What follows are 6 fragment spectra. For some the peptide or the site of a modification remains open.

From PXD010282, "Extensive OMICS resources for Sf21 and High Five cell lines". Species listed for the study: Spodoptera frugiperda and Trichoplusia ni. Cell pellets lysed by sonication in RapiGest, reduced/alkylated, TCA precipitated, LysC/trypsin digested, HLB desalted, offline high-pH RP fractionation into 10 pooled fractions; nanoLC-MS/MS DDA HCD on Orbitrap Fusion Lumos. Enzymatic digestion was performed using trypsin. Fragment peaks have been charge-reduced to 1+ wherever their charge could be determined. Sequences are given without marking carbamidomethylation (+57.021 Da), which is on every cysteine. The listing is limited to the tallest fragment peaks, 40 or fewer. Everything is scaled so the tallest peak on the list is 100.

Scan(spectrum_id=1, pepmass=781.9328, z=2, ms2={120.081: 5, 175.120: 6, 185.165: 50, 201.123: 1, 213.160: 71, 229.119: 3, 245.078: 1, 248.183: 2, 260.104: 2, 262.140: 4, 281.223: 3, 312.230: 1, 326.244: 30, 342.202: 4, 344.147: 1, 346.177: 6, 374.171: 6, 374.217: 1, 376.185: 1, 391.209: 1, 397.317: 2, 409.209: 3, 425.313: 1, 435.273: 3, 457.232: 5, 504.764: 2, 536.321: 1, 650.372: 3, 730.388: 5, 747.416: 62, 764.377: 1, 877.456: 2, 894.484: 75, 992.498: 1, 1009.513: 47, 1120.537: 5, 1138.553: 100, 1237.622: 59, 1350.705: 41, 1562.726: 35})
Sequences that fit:
1) LVLVEDFPNTFLR | 99%
Formula: C74H115N17O20 | Protein: Cell cycle checkpoint protein RAD17 isoform X1 (LOC113498911, A0A7E5W2W6) | Residues: 186-198 | Residues the ladder does not order: L1-V2, P8-N9, F11-L12
Peak labels: 120.081 -> immonium F | 175.120 -> y1 | 185.165 -> a2 | 201.123 -> internal VE-28 | 213.160 -> b2 | 229.119 -> internal VE | 245.078 -> internal ED | 312.230 -> internal VLV | 326.244 -> b3 | 342.202 -> internal LVE | 344.147 -> internal VED | 397.317 -> a4 | 425.313 -> b4 | 435.273 -> y3 | 457.232 -> internal LVED | 536.321 -> y4 | 730.388 -> y6-17 | 747.416 -> y6 | 877.456 -> y7-17 | 894.484 -> y7 | 1009.513 -> y8 | 1120.537 -> y9-18 | 1138.553 -> y9 | 1237.622 -> y10 | 1350.705 -> y11

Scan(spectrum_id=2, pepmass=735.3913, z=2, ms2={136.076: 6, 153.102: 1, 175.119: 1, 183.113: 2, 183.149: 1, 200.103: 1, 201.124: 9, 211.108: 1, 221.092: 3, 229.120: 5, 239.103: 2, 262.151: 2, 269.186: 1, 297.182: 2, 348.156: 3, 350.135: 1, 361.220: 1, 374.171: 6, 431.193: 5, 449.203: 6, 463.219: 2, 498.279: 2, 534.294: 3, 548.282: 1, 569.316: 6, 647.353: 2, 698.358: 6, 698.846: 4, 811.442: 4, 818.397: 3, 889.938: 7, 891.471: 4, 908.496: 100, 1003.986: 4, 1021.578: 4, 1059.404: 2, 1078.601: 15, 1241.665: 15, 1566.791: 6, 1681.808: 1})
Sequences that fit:
1) EVYGLPLEAHVSR | 99%
Formula: C66H104N18O20 | Residues the ladder does not order: E1-V2
Peak labels: 136.076 -> immonium Y | 175.119 -> y1 | 201.124 -> a2 | 211.108 -> b2-18 | 221.092 -> internal YG | 229.120 -> b2 | 262.151 -> y2 | 361.220 -> y3 | 374.171 -> b3-18 | 431.193 -> b4-18 | 449.203 -> b4 | 498.279 -> y4 | 548.282 -> internal PLEAH | 569.316 -> y5 | 647.353 -> internal PLEAHV | 698.358 -> y6 | 811.442 -> y7 | 891.471 -> y8-17 | 908.496 -> y8 | 1021.578 -> y9 | 1078.601 -> y10 | 1241.665 -> y11

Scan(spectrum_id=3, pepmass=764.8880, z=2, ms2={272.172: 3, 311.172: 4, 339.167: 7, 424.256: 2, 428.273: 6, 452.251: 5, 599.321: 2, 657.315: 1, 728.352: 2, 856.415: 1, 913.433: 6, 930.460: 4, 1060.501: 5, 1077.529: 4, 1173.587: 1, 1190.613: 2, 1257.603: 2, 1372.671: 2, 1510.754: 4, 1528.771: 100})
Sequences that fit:
1) [Gln->pyro-Glu]-QNILFGQAMDRPR | 90%
Formula: C66H105N21O19S | Protein: Multidrug resistance-associated protein 4-like (LOC113493562, A0A7E5VGG8) | Residues: 560-572 | Residues the ladder does not order: Q1-I3, G6-D10, P12-R13
Peak labels: 272.172 -> y2 | 311.172 -> a3 | 339.167 -> b3 | 424.256 -> a4 | 428.273 -> y3 | 452.251 -> b4 | 599.321 -> b5 | 657.315 -> y5-17 | 728.352 -> y6-17 | 856.415 -> y7-17 | 913.433 -> y8-17 | 930.460 -> y8 | 1060.501 -> y9-17 | 1077.529 -> y9 | 1173.587 -> y10-17 | 1190.613 -> y10 | 1257.603 -> b11 | 1528.771 -> precursor

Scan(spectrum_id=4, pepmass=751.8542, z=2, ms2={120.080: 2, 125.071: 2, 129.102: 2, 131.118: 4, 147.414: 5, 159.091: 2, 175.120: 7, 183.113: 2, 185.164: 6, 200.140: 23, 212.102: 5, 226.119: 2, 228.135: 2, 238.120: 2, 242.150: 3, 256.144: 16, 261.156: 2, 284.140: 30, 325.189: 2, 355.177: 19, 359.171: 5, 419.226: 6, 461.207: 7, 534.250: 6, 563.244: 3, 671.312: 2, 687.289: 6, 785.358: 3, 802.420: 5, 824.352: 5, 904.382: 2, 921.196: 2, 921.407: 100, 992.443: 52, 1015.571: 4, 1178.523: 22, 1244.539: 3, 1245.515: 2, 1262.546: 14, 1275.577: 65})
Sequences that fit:
1) NLPWAPNFGSEDR | 99%
Formula: C67H95N19O21 | Protein: Protein alan shepard (LOC113502773, A0A7E5WHR8) | Residues: 313-325 | Residues the ladder does not order: N1-L2, N7-F8, G9-D12
Peak labels: 120.080 -> immonium F | 159.091 -> immonium W | 175.120 -> y1 | 200.140 -> a2 | 212.102 -> internal PN | 228.135 -> b2 | 256.144 -> internal PW-28 | 284.140 -> internal PW | 325.189 -> b3 | 355.177 -> internal PWA | 359.171 -> internal PNF | 461.207 -> y8^2 | 563.244 -> y5 | 824.352 -> y7 | 904.382 -> y8-17 | 921.407 -> y8 | 992.443 -> y9 | 1178.523 -> y10 | 1275.577 -> y11

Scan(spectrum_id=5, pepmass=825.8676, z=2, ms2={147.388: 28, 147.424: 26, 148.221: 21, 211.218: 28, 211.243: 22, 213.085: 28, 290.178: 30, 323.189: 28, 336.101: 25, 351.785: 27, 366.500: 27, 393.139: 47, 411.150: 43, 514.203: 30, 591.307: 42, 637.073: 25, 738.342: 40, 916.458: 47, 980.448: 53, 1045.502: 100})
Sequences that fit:
1) [Gln->pyro-Glu]-QSTELENQM[Oxidation]TSVER | 60%
Peak labels: 411.150 -> b4-18 | 591.307 -> y5 | 738.342 -> y6 | 980.448 -> y8

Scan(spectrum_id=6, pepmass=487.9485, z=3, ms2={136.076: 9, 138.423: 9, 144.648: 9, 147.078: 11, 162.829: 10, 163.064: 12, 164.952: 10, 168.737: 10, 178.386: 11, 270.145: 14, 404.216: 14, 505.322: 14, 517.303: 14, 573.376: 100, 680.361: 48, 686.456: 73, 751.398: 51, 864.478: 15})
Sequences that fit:
1) LVGQSIIAYLQEK | 90%
Formula: C67H112N16O20 | Residues the ladder does not order: L1-I6, Q11-K13
Peak labels: 136.076 -> immonium Y | 404.216 -> y3 | 517.303 -> y4 | 680.361 -> y5 | 751.398 -> y6 | 864.478 -> y7